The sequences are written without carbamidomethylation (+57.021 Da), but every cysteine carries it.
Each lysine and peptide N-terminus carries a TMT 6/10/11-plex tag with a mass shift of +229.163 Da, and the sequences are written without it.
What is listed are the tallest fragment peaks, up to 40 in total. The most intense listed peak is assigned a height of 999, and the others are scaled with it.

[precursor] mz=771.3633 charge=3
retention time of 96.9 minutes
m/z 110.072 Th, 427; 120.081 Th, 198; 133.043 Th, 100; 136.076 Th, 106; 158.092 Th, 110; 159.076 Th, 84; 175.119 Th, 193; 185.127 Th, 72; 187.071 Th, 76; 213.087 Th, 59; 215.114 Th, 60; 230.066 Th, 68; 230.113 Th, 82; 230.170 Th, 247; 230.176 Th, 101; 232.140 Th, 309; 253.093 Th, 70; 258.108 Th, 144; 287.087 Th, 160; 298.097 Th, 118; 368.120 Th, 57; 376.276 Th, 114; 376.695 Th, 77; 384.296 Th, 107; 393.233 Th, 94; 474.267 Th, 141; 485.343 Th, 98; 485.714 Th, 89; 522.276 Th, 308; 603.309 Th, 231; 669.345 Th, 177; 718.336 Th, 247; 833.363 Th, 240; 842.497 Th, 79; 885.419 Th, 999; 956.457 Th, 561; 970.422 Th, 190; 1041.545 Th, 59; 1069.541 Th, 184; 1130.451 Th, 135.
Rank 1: YEFTDALLCHDDELEGR [confident]
Precursor error: +2.2 ppm; Share of listed intensity explained: 84%; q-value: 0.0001; Protein: Prolyl 3-hydroxylase OGFOD1 (OGFOD1, Q8N543); Protein positions: 146-162; Protein's organism: Homo sapiens; Precursor neutral mass: 2311.068 Da; Order taken from the database: T4-D5, L14-E15
What each peak is: 110.072 is immonium H, 120.081 is immonium F, 133.043 is immonium C(cam), 136.076 is immonium Y, 158.092 is y1-NH3, 159.076 is internal-DA-CO, 175.119 is y1, 185.127 is internal-AL, 187.071 is internal-DA, 215.114 is y2-NH3, 230.170 is cleaved tag, 232.140 is y2, 253.093 is internal-HD, 298.097 is internal-CH, 368.120 is internal-HDD, 393.233 is b1, 474.267 is y4, 485.714 is y8^2+, 522.276 is b2, 603.309 is y5, 669.345 is b3, 718.336 is y6, 833.363 is y7, 885.419 is b5, 956.457 is b6, 970.422 is y8, 1041.545 is a7, 1069.541 is b7, 1130.451 is y9

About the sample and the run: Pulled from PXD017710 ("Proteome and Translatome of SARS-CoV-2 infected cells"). organism=Homo sapiens. Experimental condition: run type: fraction series; material: cells; fraction: 1. Proteolytic enzyme: trypsin. MS instrument: Q Exactive HF | fragmentation: HCD.